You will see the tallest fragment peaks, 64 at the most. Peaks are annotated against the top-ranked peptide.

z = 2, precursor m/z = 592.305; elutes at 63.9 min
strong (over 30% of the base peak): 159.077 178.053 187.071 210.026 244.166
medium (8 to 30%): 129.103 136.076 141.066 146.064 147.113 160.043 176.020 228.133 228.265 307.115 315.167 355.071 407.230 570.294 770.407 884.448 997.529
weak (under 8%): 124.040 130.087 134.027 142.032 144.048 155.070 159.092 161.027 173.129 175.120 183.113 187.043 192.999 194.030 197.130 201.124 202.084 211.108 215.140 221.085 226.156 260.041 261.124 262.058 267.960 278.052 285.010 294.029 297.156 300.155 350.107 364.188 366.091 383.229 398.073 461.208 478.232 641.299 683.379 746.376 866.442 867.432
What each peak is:
147.113,y_1 +K
244.166,y_2 +P
407.230,y_3 +Y
570.294,y_4 +Y
683.379,y_5 +L
770.407,y_6 +S
884.448,y_7 +N
997.529,y_8 +L
187.071,b_2 +GE
300.155,b_3 +L
129.103,y_1-H2O
130.087,y_1-NH3
226.156,y_2-H2O
866.442,y_7-H2O
867.432,y_7-NH3
159.077,a_2
297.156,LNS-H2O internal
315.167,LNS internal
364.188,SLY internal
478.232,NSLY internal
136.076,imm(Y)
Leading candidate: GELNSLYYPK (prob. 0.99)
Modified residues: none
Formula: C55H82N12O17
Matched intensity: 45%
Backbone bonds with an ion: 8 of 9
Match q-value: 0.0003
Residues the ladder does not order: G1-E2

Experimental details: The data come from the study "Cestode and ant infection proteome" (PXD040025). Sample source (organism): Temnothorax nylanderi. The enzyme used for digestion was trypsin. MS2 spectra: HCD, acquired on Q Exactive HF.